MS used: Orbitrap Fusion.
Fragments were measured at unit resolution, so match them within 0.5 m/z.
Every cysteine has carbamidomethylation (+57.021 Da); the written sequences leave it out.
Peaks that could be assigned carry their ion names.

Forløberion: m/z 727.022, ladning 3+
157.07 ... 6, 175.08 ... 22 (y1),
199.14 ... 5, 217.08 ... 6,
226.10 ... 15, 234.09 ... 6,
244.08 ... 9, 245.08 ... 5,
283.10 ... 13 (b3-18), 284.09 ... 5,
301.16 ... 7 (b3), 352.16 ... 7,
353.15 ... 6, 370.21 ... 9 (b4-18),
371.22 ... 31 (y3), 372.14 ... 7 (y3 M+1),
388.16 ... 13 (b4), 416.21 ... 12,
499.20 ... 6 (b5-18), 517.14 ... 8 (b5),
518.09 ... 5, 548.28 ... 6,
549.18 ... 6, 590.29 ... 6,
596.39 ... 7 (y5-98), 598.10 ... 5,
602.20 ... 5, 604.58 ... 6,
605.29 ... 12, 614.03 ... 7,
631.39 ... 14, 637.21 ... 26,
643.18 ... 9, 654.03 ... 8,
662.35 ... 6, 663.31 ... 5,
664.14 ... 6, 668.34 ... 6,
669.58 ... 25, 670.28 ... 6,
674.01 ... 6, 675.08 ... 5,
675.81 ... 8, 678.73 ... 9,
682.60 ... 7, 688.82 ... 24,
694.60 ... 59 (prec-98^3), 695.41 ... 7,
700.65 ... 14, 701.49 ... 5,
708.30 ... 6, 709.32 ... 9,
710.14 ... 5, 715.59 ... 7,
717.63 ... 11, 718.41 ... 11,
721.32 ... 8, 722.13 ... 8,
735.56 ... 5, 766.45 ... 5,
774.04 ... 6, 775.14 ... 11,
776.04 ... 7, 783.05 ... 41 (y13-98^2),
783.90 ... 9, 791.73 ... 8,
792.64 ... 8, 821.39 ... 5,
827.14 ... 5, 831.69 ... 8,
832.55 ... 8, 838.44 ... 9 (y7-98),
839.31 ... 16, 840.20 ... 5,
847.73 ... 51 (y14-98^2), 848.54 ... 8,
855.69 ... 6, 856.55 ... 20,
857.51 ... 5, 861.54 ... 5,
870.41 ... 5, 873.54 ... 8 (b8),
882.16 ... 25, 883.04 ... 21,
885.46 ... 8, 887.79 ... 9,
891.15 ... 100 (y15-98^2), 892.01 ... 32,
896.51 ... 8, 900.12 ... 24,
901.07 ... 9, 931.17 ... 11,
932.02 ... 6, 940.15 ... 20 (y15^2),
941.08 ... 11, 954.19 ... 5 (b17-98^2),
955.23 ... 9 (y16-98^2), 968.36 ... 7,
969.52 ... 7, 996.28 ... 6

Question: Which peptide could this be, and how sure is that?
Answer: GDKSELNEIKENQRS(ph)PVR
Match confidence: secure
Lower-ranked matches: none in contention

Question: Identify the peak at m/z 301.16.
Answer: Peak at m/z 301.16, assigned b3: the first 3 residues (GDK), charge 1+.